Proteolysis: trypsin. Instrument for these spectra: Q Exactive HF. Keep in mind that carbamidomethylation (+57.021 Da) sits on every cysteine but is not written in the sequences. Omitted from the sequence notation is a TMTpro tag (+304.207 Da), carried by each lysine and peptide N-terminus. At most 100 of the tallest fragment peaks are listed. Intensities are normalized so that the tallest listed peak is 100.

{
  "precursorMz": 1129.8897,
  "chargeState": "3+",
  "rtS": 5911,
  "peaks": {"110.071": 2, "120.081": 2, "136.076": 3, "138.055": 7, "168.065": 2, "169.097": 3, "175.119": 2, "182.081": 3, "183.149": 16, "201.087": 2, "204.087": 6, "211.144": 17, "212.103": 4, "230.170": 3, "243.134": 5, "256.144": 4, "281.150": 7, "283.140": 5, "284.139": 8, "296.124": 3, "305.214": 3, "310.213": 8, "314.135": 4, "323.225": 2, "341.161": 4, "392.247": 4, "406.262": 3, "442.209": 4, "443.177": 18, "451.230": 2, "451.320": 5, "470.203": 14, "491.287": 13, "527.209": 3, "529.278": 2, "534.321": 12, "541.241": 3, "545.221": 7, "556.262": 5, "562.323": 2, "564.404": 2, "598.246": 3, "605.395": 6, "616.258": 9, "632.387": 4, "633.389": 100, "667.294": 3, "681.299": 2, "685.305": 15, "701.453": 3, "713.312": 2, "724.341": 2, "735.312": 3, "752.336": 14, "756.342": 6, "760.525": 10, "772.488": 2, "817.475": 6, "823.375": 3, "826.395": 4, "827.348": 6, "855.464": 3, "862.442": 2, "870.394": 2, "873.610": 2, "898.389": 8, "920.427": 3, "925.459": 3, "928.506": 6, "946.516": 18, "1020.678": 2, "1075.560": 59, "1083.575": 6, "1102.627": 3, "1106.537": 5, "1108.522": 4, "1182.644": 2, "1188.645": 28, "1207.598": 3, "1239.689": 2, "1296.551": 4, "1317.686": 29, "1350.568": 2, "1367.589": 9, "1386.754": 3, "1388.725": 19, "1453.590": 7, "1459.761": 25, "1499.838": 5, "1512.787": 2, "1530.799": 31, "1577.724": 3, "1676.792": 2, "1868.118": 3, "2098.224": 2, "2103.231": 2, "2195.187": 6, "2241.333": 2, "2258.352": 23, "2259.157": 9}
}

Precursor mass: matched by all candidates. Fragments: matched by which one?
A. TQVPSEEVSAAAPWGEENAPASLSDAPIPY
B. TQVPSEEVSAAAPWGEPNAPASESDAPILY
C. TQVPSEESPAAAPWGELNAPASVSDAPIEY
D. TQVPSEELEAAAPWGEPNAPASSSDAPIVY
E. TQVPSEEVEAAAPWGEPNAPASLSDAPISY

D, namely TQVPSEELEAAAPWGEPNAPASSSDAPIVY. Matched b and y ions per candidate: 7 for A, 7 for B, 7 for C, 16 for D and 8 for E.

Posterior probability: 99%
Marked peaks: imm(Y) 136.076, int(AP) 169.097, y1 182.081, int(PI-28) 183.149, int(EA) 201.087, int(PI) 211.144, int(PN) 212.103, int(EL) 243.134, int(PW-28) 256.144, y2 281.150, int(PNA) 283.140, int(PW) 284.139, int(PSE-18) 296.124, intact tag 305.214, int(PIV) 310.213, int(PSE) 314.135, int(PWG) 341.161, b1 406.262, int(PSEE) 443.177, int(PNAPA) 451.230, int(PWGE) 470.203, y4 491.287, b2 534.321, int(PASSSD) 545.221, int(PSEEL) 556.262, y5 562.323, a3 605.395, b3 633.389, int(PWGEPN) 681.299, int(PSEELE) 685.305, b5 817.475, b6-18 928.506, b6 946.516, b7 1075.560, y11 1106.537, b8 1188.645, b9 1317.686, b10 1388.725, b11 1459.761, b12-18 1512.787, b12 1530.799